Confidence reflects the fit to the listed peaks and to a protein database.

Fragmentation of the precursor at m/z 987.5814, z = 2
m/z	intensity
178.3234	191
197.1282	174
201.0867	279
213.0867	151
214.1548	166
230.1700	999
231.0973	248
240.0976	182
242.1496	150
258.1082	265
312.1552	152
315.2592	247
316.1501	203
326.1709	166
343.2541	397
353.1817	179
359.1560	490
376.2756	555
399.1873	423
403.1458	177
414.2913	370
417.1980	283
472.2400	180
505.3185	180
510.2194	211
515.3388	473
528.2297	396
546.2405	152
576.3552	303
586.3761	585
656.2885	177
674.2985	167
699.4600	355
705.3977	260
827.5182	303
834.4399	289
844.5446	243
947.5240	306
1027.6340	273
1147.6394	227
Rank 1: (tmt)-LATALQK(lac)LEEAEK(tmt) [75%]; else something unlisted [25%]
Precursor neutral mass: 1973.148 Da
Identified fragments: int EA (201.0867), int LQ-CO (214.1548), tag ion (230.1700), int LQ (242.1496), a1+ (315.2592), b1+ (343.2541), y1+ (376.2756), b2+ (414.2913), y2+ (505.3185), b3+ (515.3388), y3+ (576.3552), b4+ (586.3761), b5+ (699.4600), y4+ (705.3977), b6+ (827.5182), y5+ (834.4399), y6+ (947.5240), b7+ (1027.6340), y7+ (1147.6394)

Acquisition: In terms of species, the sample is from Mus musculus. The sample: strain: C57BL/6J; material: quadriceps muscle; extract: TiO2 phosphopeptide enrichment (acetyl-lysine flow-through); sex: male; mixed groups: young, aged, aged + Corylin, pooled reference. The peptides come from proteins digested with trypsin. Source instrument: Orbitrap Fusion Lumos.